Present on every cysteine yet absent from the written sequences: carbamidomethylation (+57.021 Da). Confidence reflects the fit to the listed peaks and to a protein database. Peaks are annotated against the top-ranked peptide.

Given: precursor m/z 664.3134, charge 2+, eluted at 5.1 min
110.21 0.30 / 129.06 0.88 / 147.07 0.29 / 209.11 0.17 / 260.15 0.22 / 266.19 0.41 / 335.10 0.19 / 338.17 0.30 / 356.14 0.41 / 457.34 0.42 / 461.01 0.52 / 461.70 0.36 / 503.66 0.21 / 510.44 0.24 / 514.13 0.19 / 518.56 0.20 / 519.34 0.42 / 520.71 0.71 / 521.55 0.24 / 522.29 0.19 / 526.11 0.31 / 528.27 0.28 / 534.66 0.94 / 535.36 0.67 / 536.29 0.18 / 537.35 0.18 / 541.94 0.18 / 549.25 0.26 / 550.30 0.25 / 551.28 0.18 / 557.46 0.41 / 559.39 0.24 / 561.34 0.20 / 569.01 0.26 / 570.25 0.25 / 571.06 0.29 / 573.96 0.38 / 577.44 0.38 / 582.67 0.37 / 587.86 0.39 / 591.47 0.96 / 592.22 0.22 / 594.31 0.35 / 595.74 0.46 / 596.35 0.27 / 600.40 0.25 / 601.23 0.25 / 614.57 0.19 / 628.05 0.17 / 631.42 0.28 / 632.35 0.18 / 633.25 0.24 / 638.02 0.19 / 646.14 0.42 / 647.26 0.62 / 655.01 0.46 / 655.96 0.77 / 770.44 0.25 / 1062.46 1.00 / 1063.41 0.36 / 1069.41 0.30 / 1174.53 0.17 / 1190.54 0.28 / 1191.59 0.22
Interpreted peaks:
147.07: y1
260.15: y2
1062.46: y8
1190.54: y9
595.74: y9^2
266.19: b2
510.44: b4
591.47: b9^2
129.06: y1-H2O
655.01: precursor-H2O^2
1063.41: y8 iso1
1191.59: y9 iso1
First choice: HKDECHNFIK - very high
Modified residues: only the fixed ones; Mass error: -1.2 ppm; Intensity explained: 26%; Bond coverage: 5 of 9; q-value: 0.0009; Neutral mass: 1326.612 Da; Order not fixed by the main ion series: D3-E4, C5-F8

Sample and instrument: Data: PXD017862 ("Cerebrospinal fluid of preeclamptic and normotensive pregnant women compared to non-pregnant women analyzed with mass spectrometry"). Organism(s): Homo sapiens. Conditions of this sample: material: cerebrospinal fluid; clinical group: non-pregnant. The digest was prepared with trypsin. MS2 spectra: HCD, acquired on Orbitrap Fusion Lumos. Expect fragment mass errors of up to 0.5 m/z.